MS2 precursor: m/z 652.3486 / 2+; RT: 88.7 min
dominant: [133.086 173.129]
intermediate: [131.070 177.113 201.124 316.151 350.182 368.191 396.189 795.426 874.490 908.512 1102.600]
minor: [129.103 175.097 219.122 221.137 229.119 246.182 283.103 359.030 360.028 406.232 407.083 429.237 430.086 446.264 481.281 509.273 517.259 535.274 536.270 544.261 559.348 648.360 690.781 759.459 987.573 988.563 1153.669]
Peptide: (pyro)-QNGLIFLETSAK 99%
PTMs: cyclisation to pyroglutamate on the N-terminus; Elemental formula: C59H94N14O19; Monoisotopic mass: 1302.6820 Da; Explained intensity: 27%; Backbone bonds with an ion: 6 of 11; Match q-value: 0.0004; Observed mass: 1302.683 Da
Peak identities: 129.103 is y1-H2O, 201.124 is y2-NH3, 283.103 is b3, 368.191 is a4, 396.189 is b4, 406.232 is y4, 481.281 is a5, 509.273 is b5, 517.259 is y5-H2O, 535.274 is y5, 648.360 is y6, 795.426 is y7, 908.512 is y8
Probably co-isolated: SLDLDSIIAEVK (2+, m/z 651.86): 246.182 is y2, 316.151 is b3, 429.237 is b4, 446.264 is y4, 544.261 is b5, 559.348 is y5, 759.459 is y7, 874.490 is y8, 987.573 is y9, 1102.600 is y10

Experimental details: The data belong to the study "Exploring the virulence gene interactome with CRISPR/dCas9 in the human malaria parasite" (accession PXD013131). Sample source (organism): Plasmodium falciparum 3D7. Experimental condition: strain: 3D7. Proteolysis: trypsin. Measured on Q Exactive HF-X (HCD).